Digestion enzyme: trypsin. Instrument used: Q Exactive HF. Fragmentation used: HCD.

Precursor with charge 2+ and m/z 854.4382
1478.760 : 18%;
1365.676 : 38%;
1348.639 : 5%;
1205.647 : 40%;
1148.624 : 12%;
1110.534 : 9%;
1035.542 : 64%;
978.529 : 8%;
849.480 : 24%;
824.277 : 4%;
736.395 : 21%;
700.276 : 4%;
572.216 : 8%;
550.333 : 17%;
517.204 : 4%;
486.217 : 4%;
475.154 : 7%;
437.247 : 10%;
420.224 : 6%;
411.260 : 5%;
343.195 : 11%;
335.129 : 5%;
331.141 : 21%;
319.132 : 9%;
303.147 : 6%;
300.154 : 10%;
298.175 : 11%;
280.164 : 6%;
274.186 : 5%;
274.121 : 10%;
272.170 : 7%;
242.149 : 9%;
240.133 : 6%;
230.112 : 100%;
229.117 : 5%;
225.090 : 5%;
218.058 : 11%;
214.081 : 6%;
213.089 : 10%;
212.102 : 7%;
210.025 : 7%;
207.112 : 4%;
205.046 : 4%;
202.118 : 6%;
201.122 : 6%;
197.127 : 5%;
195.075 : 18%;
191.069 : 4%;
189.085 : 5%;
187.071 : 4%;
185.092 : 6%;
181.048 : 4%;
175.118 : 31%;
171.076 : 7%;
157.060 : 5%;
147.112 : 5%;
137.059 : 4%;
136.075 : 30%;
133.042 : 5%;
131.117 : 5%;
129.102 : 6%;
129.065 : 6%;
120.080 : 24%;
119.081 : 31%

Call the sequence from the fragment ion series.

Charge 2+ and m/z 854.4382 put the neutral mass of the precursor at 1706.862 Da.

The y ions, taken from the C-terminus, build up from water plus a proton (19.018):
y1 175.118: +156.100 = R
y2 274.186: +99.068 = V
y3 437.247: +163.061 = Y
y4 550.333: +113.086 = L/I
y 736.395: +186.062 = maybe W, or A + D, or E + G; order not shown
y 849.480: +113.085 = L/I
y 978.529: +129.049 = E
y 1035.542: +57.013 = G
y 1148.624: +113.082 = L/I
y 1205.647: +57.023 = G
y 1365.676: +160.029 = C(+57.02)
y 1478.760: +113.084 = L/I
Spacing between the final y ion and MH+: 229.11 = maybe Q + T; order not shown

For the b series, read from the N-terminus and start from a proton (1.007):
b2 230.112: +229.105 = maybe Q + T; order not shown
b3 343.195: +113.083 = L/I

Combined: <gap 229.105>LC(cam)GLGEL<gap 186.062>LYVR. These steps give only the mass of each gap. Mass does not tell L from I, so L stands for either.

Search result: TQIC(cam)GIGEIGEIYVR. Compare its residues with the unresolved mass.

- TQ: calculated 229.106, observed 229.105
- GE: calculated 186.064, observed 186.062
Its calculated mass is 1706.866 Da, and the precursor gives 1706.862.

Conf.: high
Assigned peaks:
m/z 175.118: y1
m/z 274.186: y2
m/z 437.247: y3
m/z 550.333: y4
m/z 736.395: y6
m/z 849.480: y7
m/z 978.529: y8
m/z 1035.542: y9
m/z 1148.624: y10
m/z 1205.647: y11
m/z 1365.676: y12
m/z 1478.760: y13
m/z 230.112: b2
m/z 343.195: b3
m/z 420.224: y3-NH3
m/z 1348.639: y12-NH3
m/z 212.102: b2-H2O
m/z 213.089: b2-NH3
m/z 202.118: a2
m/z 187.071: internal-GE
m/z 218.058: internal-C(cam)G
m/z 242.149: internal-QI
m/z 274.121: internal-IC(cam)
m/z 300.154: internal-IGE
m/z 331.141: internal-IC(cam)G
m/z 133.042: immonium C(cam)
m/z 136.075: immonium Y